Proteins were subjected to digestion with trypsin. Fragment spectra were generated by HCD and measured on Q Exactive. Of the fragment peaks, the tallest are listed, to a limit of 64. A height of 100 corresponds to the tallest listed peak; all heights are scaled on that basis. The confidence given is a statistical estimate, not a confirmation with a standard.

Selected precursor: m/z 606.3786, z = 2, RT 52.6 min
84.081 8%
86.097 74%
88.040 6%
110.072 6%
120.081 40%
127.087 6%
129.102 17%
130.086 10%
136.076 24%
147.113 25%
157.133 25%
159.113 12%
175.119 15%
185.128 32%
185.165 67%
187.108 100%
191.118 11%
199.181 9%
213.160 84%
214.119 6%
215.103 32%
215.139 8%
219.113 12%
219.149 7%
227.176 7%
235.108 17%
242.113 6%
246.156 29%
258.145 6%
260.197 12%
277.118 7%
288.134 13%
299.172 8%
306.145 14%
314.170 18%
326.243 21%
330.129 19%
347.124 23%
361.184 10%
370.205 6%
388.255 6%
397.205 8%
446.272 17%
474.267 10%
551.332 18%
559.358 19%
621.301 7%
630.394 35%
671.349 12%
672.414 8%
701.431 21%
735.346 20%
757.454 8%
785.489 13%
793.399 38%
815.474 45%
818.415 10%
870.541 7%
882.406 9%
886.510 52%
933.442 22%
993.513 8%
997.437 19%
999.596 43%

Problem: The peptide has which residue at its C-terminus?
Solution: It is arginine (R).

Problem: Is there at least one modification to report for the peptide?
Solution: No.

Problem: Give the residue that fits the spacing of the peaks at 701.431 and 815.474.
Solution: The difference is 114.043, which corresponds to asparagine (N), residue mass 114.043.

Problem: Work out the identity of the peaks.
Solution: 213.160 b2, 86.097 L/I immonium, 185.165 a2, 886.510 y9, 815.474 y8, 999.596 y10, 630.394 y6, 701.431 y7, 326.243 b3, 559.358 y5, 446.272 y4, 175.119 y1, 299.172 LAN internal

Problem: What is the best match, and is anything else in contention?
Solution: VLLANAAISALR
Match probability: 99%